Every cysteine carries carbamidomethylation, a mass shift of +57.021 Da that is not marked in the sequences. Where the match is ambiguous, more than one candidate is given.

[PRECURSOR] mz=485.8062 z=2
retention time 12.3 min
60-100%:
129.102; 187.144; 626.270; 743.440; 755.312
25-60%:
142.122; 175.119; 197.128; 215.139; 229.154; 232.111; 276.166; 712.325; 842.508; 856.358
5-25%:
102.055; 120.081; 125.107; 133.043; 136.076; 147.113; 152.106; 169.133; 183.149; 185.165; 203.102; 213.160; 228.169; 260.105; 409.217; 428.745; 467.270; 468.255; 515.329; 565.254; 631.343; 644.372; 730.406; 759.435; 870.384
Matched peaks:
* 175.119 = y1
* 515.329 = y4
* 644.372 = y5
* 743.440 = y6
* 842.508 = y7
* 228.169 = b2
* 102.055 = imm(E)
Proposed peptides:
- KVVEQLVR | 99%
PTMs: none
Calculated mass: 969.5971 Da
Precursor error: +0.8 ppm
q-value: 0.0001
Measured neutral mass: 969.598 Da
Stretches of unproven order: Q5-V7

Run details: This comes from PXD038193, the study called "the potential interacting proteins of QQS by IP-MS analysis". Derived from Arabidopsis thaliana. Sample details: material: anthers; time: flower stage 12-15; genotype: QQS overexpression (35S:QQS-GFP); extract: anti-GFP immunoprecipitation. The proteins underwent trypsin digestion. Mass spectrometer LTQ, fragmentation HCD.